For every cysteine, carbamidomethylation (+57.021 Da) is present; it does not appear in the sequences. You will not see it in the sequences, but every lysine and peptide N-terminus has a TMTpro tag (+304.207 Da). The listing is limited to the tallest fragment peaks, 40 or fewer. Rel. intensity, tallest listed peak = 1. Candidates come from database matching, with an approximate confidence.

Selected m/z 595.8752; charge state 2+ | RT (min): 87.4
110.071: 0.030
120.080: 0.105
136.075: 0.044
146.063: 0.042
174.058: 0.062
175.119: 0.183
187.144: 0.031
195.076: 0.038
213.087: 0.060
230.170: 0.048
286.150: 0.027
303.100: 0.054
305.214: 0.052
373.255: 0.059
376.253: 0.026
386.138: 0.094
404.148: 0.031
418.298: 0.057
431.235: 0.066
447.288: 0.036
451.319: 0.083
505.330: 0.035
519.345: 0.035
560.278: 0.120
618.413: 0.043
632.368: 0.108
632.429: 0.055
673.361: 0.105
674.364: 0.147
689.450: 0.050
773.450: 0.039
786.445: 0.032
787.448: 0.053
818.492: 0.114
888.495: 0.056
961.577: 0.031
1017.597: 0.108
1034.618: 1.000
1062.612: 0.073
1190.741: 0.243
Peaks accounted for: y1 +R at 175.119 | y3 +VV at 373.255 | y7 at 773.450 | b1 +L at 418.298 | b2 +S at 505.330 | b3 +I at 618.413 | b4 +A at 689.450 | b5 +E at 818.492 | precursor at 1190.741 | whole tag at 305.214
First choice: LSIAEVVR, near certain, 99%
Mods: only the fixed ones; Precursor error: +0.3 ppm; Bonds covered: 6 of 7; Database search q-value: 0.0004; Protein match: Cyclin-G-associated kinase (Gak, Q99KY4); Protein positions: 304-311; Species: Mus musculus

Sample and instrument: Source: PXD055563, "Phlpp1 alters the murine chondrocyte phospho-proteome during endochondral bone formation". The sample under study is from Mus musculus. Sample details: material: chondrocytes; extract: total protein (unenriched); fraction: 10. The proteins underwent trypsin digestion. Acquired on Orbitrap Fusion Lumos.